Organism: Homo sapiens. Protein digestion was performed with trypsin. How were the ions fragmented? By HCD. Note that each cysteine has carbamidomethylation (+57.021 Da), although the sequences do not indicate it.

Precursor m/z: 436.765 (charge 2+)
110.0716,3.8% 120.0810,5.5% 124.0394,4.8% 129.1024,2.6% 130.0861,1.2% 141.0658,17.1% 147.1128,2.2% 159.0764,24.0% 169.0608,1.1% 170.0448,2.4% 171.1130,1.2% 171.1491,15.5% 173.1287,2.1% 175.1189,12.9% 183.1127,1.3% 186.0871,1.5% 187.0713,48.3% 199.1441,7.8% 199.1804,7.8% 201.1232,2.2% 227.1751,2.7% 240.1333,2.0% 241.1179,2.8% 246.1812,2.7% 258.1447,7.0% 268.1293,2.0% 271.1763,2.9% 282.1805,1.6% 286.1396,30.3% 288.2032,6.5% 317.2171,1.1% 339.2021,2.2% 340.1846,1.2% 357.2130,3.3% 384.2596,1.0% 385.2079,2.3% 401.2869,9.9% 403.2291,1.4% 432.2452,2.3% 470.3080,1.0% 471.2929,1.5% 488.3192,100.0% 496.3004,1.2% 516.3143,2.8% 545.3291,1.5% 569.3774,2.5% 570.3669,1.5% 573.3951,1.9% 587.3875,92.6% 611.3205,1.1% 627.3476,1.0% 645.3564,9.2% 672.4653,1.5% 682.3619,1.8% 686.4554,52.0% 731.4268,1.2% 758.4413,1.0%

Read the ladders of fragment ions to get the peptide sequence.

The precursor has m/z 436.765 and charge 2+, which gives a neutral mass of 871.515 Da.

y series from the C-terminal end, starting value H2O + H+ (19.018):
y1 175.1189: +156.1011 = R
y2 288.2032: +113.0843 = L/I
y3 401.2869: +113.0837 = L/I
y4 488.3192: +87.0323 = S
y5 587.3875: +99.0683 = V
y6 686.4554: +99.0679 = V
From the last y ion to the whole peptide (MH+): 186.07 = a mass that would fit W, or A + D, or E + G

The b-ion series, read from the N-terminus, with a start of 1.007 (one proton):
b 187.0713: +186.0640 = a mass that would fit W, or A + D, or E + G
b 286.1396: +99.0683 = V
b 385.2079: +99.0683 = V

Partial sequence: [186.0640]VVSLLR. L = Leu or Ile.

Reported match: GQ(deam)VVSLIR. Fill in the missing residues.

186.0640 Da is GQ(deam), whose residues add up to 186.064.
Its calculated mass is 871.513 Da, and the precursor gives 871.515.

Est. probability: 99%
Assignments:
- a2+, 159.0764
- b2-H2O+, 169.0608
- b2-NH3+, 170.0448
- internal-VV-CO, 171.1491
- internal-SL-CO, 173.1287
- y1+, 175.1189
- internal-SL-H2O, 183.1127
- b2+, 187.0713
- internal-VV, 199.1441
- internal-LI-CO, 199.1804
- internal-SL, 201.1232
- internal-LI, 227.1751
- a3+, 258.1447
- b3-H2O+, 268.1293
- y2-NH3+, 271.1763
- b3+, 286.1396
- y2+, 288.2032
- a4+, 357.2130
- y3-NH3+, 384.2596
- b4+, 385.2079
- y3+, 401.2869
- y4-H2O+, 470.3080
- y4-NH3+, 471.2929
- y4+, 488.3192
- y5-H2O+, 569.3774
- y5+, 587.3875
- y6+, 686.4554